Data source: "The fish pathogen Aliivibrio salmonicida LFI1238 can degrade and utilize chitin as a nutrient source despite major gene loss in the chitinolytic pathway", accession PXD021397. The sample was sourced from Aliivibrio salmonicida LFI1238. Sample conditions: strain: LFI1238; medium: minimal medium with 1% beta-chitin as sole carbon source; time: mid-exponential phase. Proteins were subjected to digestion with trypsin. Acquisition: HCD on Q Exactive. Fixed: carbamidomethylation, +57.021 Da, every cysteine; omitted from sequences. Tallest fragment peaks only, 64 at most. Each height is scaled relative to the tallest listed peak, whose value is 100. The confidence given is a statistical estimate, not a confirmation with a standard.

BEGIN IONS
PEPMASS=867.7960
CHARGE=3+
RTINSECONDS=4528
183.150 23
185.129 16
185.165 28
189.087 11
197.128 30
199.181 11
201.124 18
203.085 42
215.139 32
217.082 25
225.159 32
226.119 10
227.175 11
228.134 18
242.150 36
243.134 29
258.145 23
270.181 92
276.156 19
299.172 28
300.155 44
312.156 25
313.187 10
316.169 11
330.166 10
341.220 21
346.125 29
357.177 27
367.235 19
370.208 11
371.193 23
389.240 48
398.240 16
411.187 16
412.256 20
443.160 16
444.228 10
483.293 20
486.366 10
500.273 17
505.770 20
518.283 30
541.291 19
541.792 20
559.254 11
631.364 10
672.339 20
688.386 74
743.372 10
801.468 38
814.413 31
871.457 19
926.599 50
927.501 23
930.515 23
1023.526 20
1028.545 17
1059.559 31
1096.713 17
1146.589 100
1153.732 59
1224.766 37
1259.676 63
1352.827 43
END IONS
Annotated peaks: {"y2 +EK": 276.156, "y3 +L": 389.240, "y4 +E": 518.283, "y5 +L": 631.364, "y6 +G": 688.386, "y7 +I": 801.468, "y8 +E": 930.515, "y9 +E": 1059.559, "y10 +S": 1146.589, "y11 +I": 1259.676, "b2 +AM": 203.085, "b3 +L": 316.169, "b4 +Q": 444.228, "b5 +D": 559.254, "b6 +I": 672.339, "b7 +A": 743.372, "b8 +A": 814.413, "b9 +L": 927.501, "b10 +T": 1028.545, "y2-H2O": 258.145, "y4-H2O": 500.273, "int(DIA)": 300.155, "int(ISE-H2O)": 312.156, "int(ISE)": 330.166, "int(SEE)": 346.125, "int(LQD)": 357.177, "int(DIAA)": 371.193}
Top hit: AMLQDIAALTAGSVISEEIGLELEK
Match probability: 99%
Elemental formula: C113H193N27O40S; Precursor error: +1.6 ppm; From protein: Chaperonin GroEL (groL1, B6ENX0); Order not shown by the fragments: A1-M2, A11-V14, E24-K25